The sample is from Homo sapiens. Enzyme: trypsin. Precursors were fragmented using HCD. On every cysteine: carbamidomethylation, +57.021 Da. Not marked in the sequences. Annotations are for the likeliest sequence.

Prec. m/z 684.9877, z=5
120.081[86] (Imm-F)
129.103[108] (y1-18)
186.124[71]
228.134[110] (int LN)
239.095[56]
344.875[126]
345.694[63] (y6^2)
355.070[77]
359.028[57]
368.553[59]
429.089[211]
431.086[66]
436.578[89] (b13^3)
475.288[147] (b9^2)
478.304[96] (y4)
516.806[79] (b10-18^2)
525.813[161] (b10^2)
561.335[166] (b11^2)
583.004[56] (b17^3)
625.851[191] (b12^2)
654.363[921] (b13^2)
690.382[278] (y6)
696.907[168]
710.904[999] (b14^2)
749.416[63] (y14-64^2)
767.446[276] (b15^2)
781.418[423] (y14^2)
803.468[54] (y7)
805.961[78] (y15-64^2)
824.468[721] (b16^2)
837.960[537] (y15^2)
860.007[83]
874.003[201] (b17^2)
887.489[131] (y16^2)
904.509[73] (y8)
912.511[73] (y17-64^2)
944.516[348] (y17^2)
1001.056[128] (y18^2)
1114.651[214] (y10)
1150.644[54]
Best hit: RRGIALPANTAEGLLNVIGM(ox)DKPLTLPDFLAK (prob. 90%)
PTMs: oxidation on M20 | Molecular formula: C153H258N42O44S | Calculated monoisotopic mass: 3419.8963 Da | Error: +1.7 ppm | Explained intensity: 87% | Species: Homo sapiens | Observed mass: 3419.902 Da | Order not shown by the fragments: R1-N9, G19-K22, P23-L24, P27-D28, F29-K32